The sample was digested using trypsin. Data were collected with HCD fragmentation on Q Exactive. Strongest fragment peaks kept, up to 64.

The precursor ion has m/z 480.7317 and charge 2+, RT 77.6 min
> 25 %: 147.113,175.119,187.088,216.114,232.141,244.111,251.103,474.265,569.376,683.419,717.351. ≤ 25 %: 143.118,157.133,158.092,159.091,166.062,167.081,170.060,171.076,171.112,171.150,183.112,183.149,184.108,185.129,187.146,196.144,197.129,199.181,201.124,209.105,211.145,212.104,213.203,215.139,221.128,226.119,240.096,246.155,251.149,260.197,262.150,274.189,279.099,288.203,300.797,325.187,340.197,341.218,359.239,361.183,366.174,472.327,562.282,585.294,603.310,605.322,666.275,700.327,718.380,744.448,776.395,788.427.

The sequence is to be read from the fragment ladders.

The precursor at m/z 480.7317 with charge 2+ has a neutral mass of 959.449 Da.

y ladder, starting at 19.018 for water plus a proton, read from the C-terminus:
y1 175.119: +156.101 = R
y2 232.141: +57.022 = G
y3 361.183: +129.042 = E
y4 474.265: +113.082 = L/I
y5 603.310: +129.045 = E
y6 717.351: +114.041 = N
End of the y ladder to MH+: 243.11 = a mass that would fit D + K, or D + Q, or E + N, or G + W

That gives [243.11 Da]NELEGR; these steps do not settle the rest. Each L may be isoleucine.

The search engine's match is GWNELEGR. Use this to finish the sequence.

243.11: GW, 243.101 by calculation
Whole peptide: calculated 959.446 Da, measured 959.449.

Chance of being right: 99%
Identified fragments:
y1-17	158.092
imm(W)	159.091
y1	175.119
a2	216.114
y2	232.141
b2	244.111
y3	361.183
y4	474.265
y5-18	585.294
y5	603.310
y6-17	700.327
y6	717.351